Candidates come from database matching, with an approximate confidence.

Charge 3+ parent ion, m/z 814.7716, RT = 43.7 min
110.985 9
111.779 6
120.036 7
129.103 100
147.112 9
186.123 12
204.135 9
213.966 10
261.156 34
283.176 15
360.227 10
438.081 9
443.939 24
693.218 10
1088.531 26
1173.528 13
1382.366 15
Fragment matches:
129.10,y(1)-H2O
261.16,y(3)
1088.53,b(11)
283.18,PGK internal
186.12,y(2)-H2O
360.23,y(4)
204.14,y(2)
147.11,y(1)
Putative IDs:
1. KALGTWAGSTDPGKVQEGSIVVGGK: 0.60
2. another sequence or form: 0.40

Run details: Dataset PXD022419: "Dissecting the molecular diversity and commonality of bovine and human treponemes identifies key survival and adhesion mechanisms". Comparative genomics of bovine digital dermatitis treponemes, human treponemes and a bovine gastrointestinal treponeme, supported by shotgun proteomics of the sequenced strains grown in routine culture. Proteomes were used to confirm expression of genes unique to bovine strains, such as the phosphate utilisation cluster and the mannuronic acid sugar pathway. Recorded for this sample: material: cell pellet. The proteins were cleaved with trypsin. Mass spectrometer: Q Exactive.